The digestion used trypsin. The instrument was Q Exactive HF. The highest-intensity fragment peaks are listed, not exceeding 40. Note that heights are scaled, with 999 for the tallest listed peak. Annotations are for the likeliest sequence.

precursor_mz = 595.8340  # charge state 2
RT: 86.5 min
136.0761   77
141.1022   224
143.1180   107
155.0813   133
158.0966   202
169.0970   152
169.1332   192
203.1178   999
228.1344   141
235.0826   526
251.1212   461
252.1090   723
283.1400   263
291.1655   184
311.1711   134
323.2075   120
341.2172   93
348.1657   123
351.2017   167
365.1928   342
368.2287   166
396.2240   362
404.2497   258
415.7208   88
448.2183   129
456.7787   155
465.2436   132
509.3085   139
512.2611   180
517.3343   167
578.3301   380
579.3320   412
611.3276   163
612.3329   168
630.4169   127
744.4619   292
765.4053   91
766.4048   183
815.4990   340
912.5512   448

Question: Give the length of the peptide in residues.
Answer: The peptide has 11 residues.

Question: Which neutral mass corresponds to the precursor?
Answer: 1189.653 Da. Working: subtract the proton mass 1.00728 from the m/z, then multiply by 2.

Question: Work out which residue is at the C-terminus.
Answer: Residue: lysine (K).

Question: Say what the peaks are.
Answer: y(3) at 291.17; y(4) at 404.25; y(5) at 517.33; y(6) at 630.42; y(7) at 744.46; y(8) at 815.50; y(9) at 912.55; y(9)(2+) at 456.78; a(2) at 251.12; int(PAN) at 283.14; int(NLI) at 341.22; int(PANL) at 396.22; int(PANLI) at 509.31

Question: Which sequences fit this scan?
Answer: FMPANLILGSK
Reliability: 99%

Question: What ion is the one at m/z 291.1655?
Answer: The annotation at m/z 291.1655 is y(3), which stands for the last 3 residues (GSK), charge 1+.